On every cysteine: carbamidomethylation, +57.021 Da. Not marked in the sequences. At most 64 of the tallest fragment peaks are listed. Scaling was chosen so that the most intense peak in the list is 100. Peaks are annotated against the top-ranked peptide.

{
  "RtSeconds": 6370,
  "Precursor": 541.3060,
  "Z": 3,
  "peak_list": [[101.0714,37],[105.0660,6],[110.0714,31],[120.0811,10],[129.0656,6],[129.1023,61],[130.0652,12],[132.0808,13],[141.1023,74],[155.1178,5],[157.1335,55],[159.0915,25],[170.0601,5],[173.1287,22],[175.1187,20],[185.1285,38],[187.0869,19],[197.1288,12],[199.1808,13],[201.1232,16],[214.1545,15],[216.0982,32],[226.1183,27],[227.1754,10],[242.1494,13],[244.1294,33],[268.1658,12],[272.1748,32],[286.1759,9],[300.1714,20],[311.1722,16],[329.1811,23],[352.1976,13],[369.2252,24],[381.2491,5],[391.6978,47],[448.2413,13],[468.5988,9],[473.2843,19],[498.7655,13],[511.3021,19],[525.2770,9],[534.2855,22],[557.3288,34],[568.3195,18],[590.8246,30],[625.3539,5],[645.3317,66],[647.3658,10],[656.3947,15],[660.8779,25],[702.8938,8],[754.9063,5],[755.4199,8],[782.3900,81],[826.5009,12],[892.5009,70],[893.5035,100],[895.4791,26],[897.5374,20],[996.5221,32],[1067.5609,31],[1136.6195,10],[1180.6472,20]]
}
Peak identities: y7 = 782.3900, y6 = 645.3317, y7²⁺ = 391.6978, immonium Q = 101.0714, y9 = 996.5221, immonium H = 110.0714, y10 = 1067.5609, y11²⁺ = 590.8246, y8 = 895.4791, b3 = 329.1811, a2 = 173.1287, y10²⁺ = 534.2855, y11 = 1180.6472, y1 = 175.1187, y4 = 473.2843, b2 = 201.1232, b3-H2O = 311.1722, y8²⁺ = 448.2413, y9²⁺ = 498.7655, int. TIH = 352.1976, int. LAT-H2O = 268.1658, y12²⁺ = 647.3658, int. LAT = 286.1759, y10-H2O²⁺ = 525.2770, y14²⁺ = 754.9063
Peptide call: LSQILATIHGDNLAR
P(correct): 99%
Formula: C70H120N22O22; Calculated mass: 1620.8948 Da; Precursor mass error: +0.9 ppm; Order not fixed by the main ion series: G10-D11, N12-A14

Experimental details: Protein digestion was performed with trypsin. Which instrument? Q Exactive.